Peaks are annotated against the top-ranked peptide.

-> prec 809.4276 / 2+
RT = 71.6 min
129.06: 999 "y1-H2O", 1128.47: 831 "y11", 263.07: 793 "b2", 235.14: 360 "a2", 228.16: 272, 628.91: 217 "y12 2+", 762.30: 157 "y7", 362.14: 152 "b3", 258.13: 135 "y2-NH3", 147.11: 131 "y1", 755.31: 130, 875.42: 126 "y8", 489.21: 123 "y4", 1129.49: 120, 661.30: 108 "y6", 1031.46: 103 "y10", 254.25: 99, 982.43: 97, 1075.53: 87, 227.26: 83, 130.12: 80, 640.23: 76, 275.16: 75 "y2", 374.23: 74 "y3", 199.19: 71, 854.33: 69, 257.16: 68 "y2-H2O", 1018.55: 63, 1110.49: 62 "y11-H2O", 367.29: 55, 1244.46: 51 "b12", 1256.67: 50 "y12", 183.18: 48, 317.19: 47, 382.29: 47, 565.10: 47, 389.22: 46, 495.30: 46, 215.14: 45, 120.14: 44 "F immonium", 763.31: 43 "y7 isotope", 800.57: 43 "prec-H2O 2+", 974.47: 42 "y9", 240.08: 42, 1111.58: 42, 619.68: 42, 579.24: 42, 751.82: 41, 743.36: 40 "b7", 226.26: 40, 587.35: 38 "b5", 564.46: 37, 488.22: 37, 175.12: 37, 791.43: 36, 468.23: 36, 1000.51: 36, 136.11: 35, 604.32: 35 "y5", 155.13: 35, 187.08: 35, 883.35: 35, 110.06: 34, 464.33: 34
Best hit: DFVKPGVITGDDVQK (near certain, 99%)
PTMs: none | Calculated mass: 1616.8410 Da | Matched intensity: 68% | Cleavages seen: 13 of 14 | Precursor neutral mass: 1616.841 Da | Residues whose order the peaks leave open: D1-F2

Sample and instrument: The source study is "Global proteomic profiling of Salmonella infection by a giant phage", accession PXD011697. The sample was sourced from Salmonella phage SPN3US. Sample conditions: material: cells; medium: M9CA medium with glucose. The peptides result from digestion with trypsin. The experiment used Orbitrap Fusion Lumos as its mass spectrometer. The fragment scans are low resolution (about ±0.5 m/z).